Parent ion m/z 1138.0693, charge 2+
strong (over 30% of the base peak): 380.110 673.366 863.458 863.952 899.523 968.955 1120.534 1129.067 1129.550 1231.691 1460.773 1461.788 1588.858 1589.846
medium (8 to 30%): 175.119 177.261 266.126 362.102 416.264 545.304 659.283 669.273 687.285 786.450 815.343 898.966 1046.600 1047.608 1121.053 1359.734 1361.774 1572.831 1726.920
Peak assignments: [(175.119, "y1"), (416.264, "y3"), (545.304, "y4"), (673.366, "y5"), (786.450, "y6"), (899.523, "y7"), (1046.600, "y8"), (1231.691, "y10"), (1359.734, "y11"), (1460.773, "y12"), (1588.858, "y13"), (863.458, "y14 2+"), (898.966, "y15 2+"), (380.110, "b3"), (687.285, "b6"), (815.343, "b7"), (362.102, "b3-H2O"), (669.273, "b6-H2O"), (659.283, "a6"), (1129.067, "precursor-H2O 2+"), (1129.550, "precursor-NH3 2+"), (266.126, "int(HQ)"), (863.952, "y14 2+ M+1"), (1047.608, "y8 M+1"), (1461.788, "y12 M+1")]
Proposed peptide: ESM[+31.9898]VAHQTQNAFLLQEIQR
Confidence: 85%
PTMs: dioxidation on M3
Elemental formula: C96H155N29O33S
Calculated mass: 2274.1063 Da
Mass error: +7.8 ppm
Bonds covered: 14 of 18
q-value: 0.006
Protein match: PH domain-containing protein DDB_G0275795 (DDB_G0275795, Q1ZXL0)
Residues: 679-697
Taxon: Dictyostelium discoideum
Order not shown by the fragments: E1-M3, N10-A11, I17-Q18

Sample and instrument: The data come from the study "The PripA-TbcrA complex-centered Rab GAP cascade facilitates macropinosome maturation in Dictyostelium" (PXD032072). In terms of species, the sample is from Dictyostelium discoideum. Digestion was done with trypsin. Instrument and fragmentation method: Q Exactive, HCD.